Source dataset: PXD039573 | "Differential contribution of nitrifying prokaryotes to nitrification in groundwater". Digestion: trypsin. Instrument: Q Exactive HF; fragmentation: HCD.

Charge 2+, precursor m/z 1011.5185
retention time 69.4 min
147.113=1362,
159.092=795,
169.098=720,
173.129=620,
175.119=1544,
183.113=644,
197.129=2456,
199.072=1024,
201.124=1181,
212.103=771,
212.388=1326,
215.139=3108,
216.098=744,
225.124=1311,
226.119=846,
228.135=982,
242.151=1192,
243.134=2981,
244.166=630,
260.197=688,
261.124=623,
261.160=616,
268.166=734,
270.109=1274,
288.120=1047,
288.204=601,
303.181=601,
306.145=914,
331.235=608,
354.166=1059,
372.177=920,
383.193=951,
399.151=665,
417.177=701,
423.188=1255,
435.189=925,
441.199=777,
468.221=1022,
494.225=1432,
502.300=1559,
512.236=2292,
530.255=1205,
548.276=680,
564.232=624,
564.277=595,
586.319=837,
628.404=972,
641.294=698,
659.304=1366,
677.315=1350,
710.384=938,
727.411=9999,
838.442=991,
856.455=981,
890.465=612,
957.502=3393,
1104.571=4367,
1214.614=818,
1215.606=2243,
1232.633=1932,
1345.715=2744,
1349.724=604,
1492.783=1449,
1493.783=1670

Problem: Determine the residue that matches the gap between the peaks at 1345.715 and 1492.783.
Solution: A gap of 147.068 fits phenylalanine (F), residue mass 147.068.

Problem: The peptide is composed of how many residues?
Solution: It has 18 residues.

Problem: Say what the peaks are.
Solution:
y1+ 147.11
y2+ 260.20
y3+ 331.24
y5+ 502.30
y7+ 727.41
y8+ 856.46
y9+ 957.50
y10+ 1104.57
y11+ 1232.63
y12+ 1345.72
y13+ 1492.78
b2+ 243.13
b3+ 372.18
b6+ 677.32
y7-NH3+ 710.38
y8-H2O+ 838.44
y11-H2O+ 1214.61
y11-NH3+ 1215.61
b2-H2O+ 225.12
b3-H2O+ 354.17
b4-H2O+ 441.20
b5-H2O+ 512.24
b6-H2O+ 659.30
a2+ 215.14
internal-PQ 226.12
internal-LQ 242.15
internal-FL 261.16
internal-ESA-H2O 270.11
internal-ESA 288.12
internal-SAF 306.15
internal-ESAF 435.19
internal-PQGNA 468.22
y13+ 13C 1493.78

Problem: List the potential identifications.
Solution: EIESAFLQFTEPQGNALK 0.99

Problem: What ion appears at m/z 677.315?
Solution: Identity of m/z 677.315: b6+ - the first 6 residues (EIESAF), charge 1+.

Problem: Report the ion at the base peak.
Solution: The identity of the m/z 727.411 peak is y7+: the last 7 residues (PQGNALK), charge 1+.

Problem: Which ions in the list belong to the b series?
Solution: b2, b3 and b6.